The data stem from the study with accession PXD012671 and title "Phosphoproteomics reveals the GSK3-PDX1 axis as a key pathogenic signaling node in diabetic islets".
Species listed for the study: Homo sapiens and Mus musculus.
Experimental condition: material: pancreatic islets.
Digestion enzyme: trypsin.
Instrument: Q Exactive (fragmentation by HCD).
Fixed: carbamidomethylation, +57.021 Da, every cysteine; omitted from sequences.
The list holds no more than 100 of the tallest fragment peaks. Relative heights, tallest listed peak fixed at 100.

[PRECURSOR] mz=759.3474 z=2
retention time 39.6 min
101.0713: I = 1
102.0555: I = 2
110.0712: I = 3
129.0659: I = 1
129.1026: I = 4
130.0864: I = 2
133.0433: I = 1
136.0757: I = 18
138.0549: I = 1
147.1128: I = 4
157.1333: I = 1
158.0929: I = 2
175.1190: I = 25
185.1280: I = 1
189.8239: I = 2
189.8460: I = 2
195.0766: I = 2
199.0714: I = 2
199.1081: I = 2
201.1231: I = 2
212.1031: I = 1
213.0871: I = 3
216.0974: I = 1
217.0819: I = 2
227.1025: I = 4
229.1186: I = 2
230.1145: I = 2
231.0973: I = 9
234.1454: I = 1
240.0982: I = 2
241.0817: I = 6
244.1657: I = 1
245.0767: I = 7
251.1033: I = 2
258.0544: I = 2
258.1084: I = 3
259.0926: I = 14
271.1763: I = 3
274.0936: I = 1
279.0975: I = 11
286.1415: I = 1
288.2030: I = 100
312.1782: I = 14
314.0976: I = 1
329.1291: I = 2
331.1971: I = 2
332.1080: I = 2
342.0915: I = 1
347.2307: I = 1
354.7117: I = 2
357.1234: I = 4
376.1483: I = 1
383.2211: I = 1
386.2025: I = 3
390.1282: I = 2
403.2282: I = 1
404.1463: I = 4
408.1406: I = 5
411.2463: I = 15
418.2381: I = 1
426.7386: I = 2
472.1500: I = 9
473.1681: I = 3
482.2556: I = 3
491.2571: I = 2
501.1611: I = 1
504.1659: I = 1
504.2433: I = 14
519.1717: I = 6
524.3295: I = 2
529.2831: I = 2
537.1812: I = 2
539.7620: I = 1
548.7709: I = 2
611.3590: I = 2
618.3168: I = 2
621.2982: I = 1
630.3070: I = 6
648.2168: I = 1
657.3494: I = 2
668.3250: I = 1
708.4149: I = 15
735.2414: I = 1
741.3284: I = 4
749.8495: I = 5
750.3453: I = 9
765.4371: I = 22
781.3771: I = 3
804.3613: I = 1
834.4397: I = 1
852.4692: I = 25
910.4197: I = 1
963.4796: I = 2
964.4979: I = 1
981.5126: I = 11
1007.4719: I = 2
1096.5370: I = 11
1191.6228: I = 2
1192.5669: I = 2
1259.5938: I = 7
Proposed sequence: Q[Deamidated]EYDESGPSIVHR, 99%
Elemental formula: C64H96N18O25
Monoisotopic mass: 1516.6794 Da
Precursor mass error: +0.6 ppm
Intensity explained: 56%
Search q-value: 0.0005
Order taken from the database: Q1-E2
Fragment annotation:
852.4692: y8
175.1190: y1
765.4371: y7
136.0757: Imm-Y
708.4149: y6
411.2463: y3
312.1782: y2
259.0926: b2
1096.5370: y10
279.0975: int YD
981.5126: y9
750.3453: prec-H2O++
231.0973: a2
1259.5938: y11
245.0767: int DE
630.3070: y11++
519.1717: b4-H2O
241.0817: b2-H2O
408.1406: int EYD
404.1463: b3-H2O
482.2556: y9-H2O++
110.0712: Imm-H
524.3295: y4
426.7386: y8++
332.1080: int DES
548.7709: y10++
201.1231: int SI
390.1282: int EYD-H2O
158.0929: y1-NH3
217.0819: int ES
102.0555: a1
491.2571: y9++
354.7117: y6++
611.3590: y5
251.1033: int YD-CO
537.1812: b4
199.0714: int ES-H2O
383.2211: y7++
735.2414: b6-H2O
621.2982: y11-H2O++
648.2168: b5-H2O
539.7620: y10-H2O++
314.0976: int DES-H2O